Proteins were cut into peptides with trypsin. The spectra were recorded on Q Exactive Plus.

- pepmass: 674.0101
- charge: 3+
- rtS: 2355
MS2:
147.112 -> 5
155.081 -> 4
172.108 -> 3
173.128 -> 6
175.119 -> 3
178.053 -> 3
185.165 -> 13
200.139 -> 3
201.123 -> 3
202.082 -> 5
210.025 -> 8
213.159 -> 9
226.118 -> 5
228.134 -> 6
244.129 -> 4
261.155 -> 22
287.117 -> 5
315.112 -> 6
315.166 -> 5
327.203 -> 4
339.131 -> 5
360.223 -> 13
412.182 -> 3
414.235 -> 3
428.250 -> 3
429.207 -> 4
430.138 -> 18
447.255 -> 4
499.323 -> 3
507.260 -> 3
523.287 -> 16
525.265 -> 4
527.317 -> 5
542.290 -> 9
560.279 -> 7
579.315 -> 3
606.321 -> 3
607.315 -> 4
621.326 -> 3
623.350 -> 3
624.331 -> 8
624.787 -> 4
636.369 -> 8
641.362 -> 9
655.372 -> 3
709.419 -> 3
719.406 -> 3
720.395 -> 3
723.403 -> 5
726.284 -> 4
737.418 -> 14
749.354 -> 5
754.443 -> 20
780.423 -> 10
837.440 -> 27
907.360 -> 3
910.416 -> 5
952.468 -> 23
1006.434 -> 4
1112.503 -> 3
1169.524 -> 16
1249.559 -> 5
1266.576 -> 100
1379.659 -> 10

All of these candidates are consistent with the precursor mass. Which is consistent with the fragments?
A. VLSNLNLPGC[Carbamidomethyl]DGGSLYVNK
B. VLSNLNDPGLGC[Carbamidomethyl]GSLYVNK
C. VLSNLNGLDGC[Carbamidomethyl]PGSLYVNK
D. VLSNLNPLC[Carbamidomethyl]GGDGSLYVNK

A fits best. b and y ions matched to peaks: 18 for A, 12 for B, 12 for C and 14 for D.

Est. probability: 0.99
Peak assignments:
- 147.112: y1
- 155.081: int(PG)
- 173.128: int(LS-CO)
- 185.165: a2
- 200.139: int(NL-CO)
- 201.123: int(LS)
- 202.082: int(SN)
- 213.159: b2
- 228.134: int(NL)
- 244.129: y2-NH3
- 261.155: y2
- 315.112: int(PGC[Carbamidomethyl])
- 315.166: int(LSN)
- 360.223: y3
- 414.235: b4
- 428.250: int(LSNL)
- 429.207: int(SNLN)
- 430.138: int(PGC[Carbamidomethyl]D)
- 499.323: a5
- 523.287: y4
- 527.317: b5
- 623.350: b6-H2O
- 624.331: b6-NH3
- 624.787: y12-H2O++
- 636.369: y5
- 641.362: b6
- 723.403: y6
- 737.418: b7-NH3
- 754.443: b7
- 780.423: y7
- 837.440: y8
- 952.468: y9
- 1112.503: y10
- 1169.524: y11
- 1249.559: y12-NH3
- 1266.576: y12
- 1379.659: y13